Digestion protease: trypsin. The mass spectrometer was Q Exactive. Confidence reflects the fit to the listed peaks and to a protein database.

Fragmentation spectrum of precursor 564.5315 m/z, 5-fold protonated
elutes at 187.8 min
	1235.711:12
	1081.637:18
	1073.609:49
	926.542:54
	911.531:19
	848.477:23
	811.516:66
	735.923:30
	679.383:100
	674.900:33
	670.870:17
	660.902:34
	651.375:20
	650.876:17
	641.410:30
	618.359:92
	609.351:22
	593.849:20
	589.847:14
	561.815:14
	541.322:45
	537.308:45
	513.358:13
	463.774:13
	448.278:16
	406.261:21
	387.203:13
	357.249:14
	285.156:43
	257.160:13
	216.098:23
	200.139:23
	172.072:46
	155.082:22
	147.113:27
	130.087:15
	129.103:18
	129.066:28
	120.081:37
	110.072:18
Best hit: TRKPLSVELGPGILGNIFDGIQRPLK [99%]
Chemical formula: C128H216N36O35
Theoretical neutral mass: 2817.6229 Da
Precursor error: -0.6 ppm
Matched intensity: 81%
Cleavages seen: 14 of 25
Measured neutral mass: 2817.621 Da
Residues the ladder does not order: T1-E8, L9-G10, G20-I21, Q22-R23, P24-L25
Assignments:
y1	147.113
y3	357.249
y5	641.410
y7	811.516
y7 2+	406.261
y8	926.542
y8 2+	463.774
y9	1073.609
y9 2+	537.308
y10 2+	593.849
y11 2+	650.876
y12 2+	679.383
y13 2+	735.923
b8	911.531
b10	1081.637
b10 2+	541.322
b11 2+	589.847
b12	1235.711
b12 2+	618.359
b13 2+	674.900
y1-H2O	129.103
y1-NH3	130.087
y12-NH3 2+	670.870
b12-H2O 2+	609.351
internal GP	155.082
internal GN	172.072
internal LGN	285.156
Imm-F	120.081
y11 2+ iso1	651.375